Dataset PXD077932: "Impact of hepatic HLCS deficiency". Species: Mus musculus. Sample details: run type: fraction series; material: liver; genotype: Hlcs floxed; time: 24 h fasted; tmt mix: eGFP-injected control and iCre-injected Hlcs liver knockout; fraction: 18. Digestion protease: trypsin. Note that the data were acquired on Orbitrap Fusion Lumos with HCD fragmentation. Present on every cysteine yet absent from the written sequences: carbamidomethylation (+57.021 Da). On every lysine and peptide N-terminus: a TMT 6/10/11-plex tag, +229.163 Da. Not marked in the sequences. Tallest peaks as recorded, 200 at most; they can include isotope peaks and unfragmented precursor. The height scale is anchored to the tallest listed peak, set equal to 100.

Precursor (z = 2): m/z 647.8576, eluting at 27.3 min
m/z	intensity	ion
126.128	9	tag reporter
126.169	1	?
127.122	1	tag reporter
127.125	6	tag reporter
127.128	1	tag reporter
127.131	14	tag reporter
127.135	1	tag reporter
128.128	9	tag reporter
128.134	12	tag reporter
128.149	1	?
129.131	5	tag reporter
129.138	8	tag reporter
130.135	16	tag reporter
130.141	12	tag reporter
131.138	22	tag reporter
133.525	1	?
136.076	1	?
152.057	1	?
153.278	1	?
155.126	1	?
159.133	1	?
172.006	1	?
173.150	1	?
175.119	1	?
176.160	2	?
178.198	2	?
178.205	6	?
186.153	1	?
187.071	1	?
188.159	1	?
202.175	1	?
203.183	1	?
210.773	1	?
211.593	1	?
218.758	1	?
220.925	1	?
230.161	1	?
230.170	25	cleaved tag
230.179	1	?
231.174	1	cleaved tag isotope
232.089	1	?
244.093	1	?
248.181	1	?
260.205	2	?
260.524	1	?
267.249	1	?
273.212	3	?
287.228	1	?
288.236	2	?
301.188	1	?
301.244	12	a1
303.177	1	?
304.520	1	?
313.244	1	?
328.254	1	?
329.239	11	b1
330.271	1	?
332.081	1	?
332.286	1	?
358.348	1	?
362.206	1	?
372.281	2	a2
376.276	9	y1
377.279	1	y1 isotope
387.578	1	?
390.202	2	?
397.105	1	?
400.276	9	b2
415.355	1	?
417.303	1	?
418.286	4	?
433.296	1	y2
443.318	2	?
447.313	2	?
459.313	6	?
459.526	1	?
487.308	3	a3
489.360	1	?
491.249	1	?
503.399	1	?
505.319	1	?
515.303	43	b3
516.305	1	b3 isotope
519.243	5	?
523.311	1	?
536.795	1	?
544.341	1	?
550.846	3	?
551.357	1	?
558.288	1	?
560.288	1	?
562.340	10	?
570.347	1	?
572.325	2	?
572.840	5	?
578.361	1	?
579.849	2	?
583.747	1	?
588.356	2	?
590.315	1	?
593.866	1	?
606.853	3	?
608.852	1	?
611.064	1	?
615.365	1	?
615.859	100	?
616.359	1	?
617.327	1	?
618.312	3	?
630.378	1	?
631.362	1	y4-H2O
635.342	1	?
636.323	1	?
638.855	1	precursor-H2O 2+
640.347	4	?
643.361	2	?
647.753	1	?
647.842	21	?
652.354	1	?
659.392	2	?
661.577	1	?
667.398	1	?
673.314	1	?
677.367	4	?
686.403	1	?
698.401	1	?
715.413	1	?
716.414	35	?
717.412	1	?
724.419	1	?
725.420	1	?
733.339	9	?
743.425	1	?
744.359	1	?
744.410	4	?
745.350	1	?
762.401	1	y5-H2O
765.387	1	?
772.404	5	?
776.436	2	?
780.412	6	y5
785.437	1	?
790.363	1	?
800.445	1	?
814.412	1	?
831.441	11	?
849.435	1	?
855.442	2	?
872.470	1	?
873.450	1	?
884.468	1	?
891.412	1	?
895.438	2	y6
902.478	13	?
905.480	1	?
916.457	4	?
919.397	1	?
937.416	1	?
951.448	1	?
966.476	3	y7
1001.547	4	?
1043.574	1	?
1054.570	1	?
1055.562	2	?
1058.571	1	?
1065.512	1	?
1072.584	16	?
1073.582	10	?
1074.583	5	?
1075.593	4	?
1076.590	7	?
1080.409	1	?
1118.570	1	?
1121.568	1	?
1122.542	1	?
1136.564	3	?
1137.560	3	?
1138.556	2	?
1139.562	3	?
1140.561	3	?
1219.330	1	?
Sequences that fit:
1. VADMESGK (prob. 85%)
Modifications: only the fixed ones; Calculated mass: 1293.7004 Da; Precursor mass error: +0.2 ppm; Matched intensity: 37%; Organism: Mus musculus; Measured neutral mass: 1293.701 Da